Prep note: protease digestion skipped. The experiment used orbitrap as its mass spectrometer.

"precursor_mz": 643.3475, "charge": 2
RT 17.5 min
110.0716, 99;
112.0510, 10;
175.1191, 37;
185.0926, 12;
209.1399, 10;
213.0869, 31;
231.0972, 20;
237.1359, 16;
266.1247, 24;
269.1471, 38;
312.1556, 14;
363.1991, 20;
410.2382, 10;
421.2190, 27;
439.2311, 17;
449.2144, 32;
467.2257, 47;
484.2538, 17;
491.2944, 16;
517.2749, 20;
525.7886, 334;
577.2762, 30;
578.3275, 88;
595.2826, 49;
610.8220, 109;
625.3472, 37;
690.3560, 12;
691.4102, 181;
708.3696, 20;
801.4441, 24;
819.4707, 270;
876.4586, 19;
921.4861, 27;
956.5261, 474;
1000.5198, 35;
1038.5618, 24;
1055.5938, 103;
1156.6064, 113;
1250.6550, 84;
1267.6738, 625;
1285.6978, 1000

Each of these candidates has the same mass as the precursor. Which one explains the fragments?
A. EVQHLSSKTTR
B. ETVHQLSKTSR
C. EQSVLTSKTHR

The answer is ETVHQLSKTSR, option B. The number of matched b and y ions is 1 for A, 13 for B and 1 for C.

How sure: confident
Assignments: immonium H at 110.07, y1 at 175.12, b2-H2O at 213.09, b2 at 231.10, b3-H2O at 312.16, y3 at 363.20, y7²⁺ at 410.24, a4 at 439.23, b4-H2O at 449.21, b4 at 467.23, y4 at 491.29, b5-H2O at 577.28, y5 at 578.33, b5 at 595.28, b6-H2O at 690.36, y6 at 691.41, b6 at 708.37, y7 at 819.47, y8 at 956.53, y9-NH3 at 1038.56, y9 at 1055.59